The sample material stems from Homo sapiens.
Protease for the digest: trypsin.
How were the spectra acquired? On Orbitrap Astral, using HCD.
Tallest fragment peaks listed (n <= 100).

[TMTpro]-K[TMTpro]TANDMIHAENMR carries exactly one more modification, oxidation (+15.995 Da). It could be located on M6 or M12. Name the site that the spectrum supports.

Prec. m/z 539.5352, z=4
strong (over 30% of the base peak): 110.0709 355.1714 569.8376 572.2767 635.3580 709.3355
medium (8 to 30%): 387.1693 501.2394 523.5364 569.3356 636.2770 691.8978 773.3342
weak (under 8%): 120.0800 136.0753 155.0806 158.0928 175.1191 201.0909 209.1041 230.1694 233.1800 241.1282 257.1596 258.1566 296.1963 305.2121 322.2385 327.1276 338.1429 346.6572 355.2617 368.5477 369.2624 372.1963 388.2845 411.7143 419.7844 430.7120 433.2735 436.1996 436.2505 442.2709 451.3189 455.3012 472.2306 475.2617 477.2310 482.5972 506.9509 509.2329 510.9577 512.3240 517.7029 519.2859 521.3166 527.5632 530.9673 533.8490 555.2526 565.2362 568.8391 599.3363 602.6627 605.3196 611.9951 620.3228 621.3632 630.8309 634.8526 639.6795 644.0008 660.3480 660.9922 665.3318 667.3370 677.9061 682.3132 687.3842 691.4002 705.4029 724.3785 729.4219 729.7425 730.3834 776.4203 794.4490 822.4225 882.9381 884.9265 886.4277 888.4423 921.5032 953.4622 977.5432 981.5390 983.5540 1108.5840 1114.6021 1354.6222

The modification must be on M12, not on M6, to fit b6++ at 635.3580, y5+ at 636.2770 and b7++ at 691.8978. It sits on M12: [TMTpro]-K[TMTpro]TANDMIHAENM[Oxidation]R.

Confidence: 0.99
Peak labels: [(569.8376, "b5++"), (110.0709, "immonium H"), (635.3580, "b6++"), (572.2767, "y5-CH4SO+"), (355.1714, "y6-CH4SO++"), (709.3355, "y6-CH4SO+"), (691.8978, "b7++"), (636.2770, "y5+"), (387.1693, "y6++"), (501.2394, "y4-CH4SO+"), (523.5364, "precursor-CH4SO++++"), (773.3342, "y6+"), (565.2362, "y4+"), (419.7844, "b2++"), (209.1041, "internal-HA"), (455.3012, "b3++"), (175.1191, "y1+"), (822.4225, "y7-CH4SO+"), (512.3240, "b4++"), (258.1566, "y2-CH4SO+"), (372.1963, "y3-CH4SO+"), (305.2121, "cleaved tag"), (530.9673, "b9+++"), (953.4622, "y8-CH4SO+"), (611.9951, "b11+++"), (369.2624, "b1++"), (158.0928, "y1-NH3+"), (477.2310, "y8-CH4SO++"), (1354.6222, "y12-CH4SO+"), (509.2329, "y8++"), (886.4277, "y7+"), (436.1996, "y3+"), (338.1429, "internal-HAE")]